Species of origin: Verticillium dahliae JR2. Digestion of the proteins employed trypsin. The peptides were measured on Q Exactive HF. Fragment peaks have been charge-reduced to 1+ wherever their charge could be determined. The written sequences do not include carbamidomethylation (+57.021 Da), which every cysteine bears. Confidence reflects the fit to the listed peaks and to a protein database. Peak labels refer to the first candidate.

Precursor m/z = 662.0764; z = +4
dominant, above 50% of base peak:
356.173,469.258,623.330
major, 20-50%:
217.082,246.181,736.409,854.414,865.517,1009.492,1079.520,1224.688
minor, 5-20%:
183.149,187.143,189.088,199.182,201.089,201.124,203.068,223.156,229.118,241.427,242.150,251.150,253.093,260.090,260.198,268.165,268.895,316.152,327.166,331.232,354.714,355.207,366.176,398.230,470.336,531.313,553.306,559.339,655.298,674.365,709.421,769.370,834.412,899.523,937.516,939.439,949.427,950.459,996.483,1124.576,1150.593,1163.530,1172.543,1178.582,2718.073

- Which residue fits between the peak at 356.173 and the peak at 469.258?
  Delta = 113.085; match: leucine or isoleucine (L/I) (residue mass 113.084).

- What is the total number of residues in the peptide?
  It has 24 residues.

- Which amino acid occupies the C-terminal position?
  The residue is lysine (K).

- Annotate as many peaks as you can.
  y2 260.198
y3 331.232
y5 531.313
y9 1009.492
y10 1172.543
y11^2 655.298
y13^2 769.370
b3 356.173
b4 469.258
b6 623.330
b7 736.409
b16^2 854.414
IS internal 201.124
SD internal 203.068
HL-CO internal 223.156
ID internal 229.118
HL internal 251.150
DH internal 253.093
LPG internal 268.165
ISD internal 316.152
IDH internal 366.176

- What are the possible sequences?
  AFHLPGISDGIIDHYAEDYAEALK - high

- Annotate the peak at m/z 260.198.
  The peak at m/z 260.198 belongs to y2, i.e. the last 2 residues (LK), charge 1+.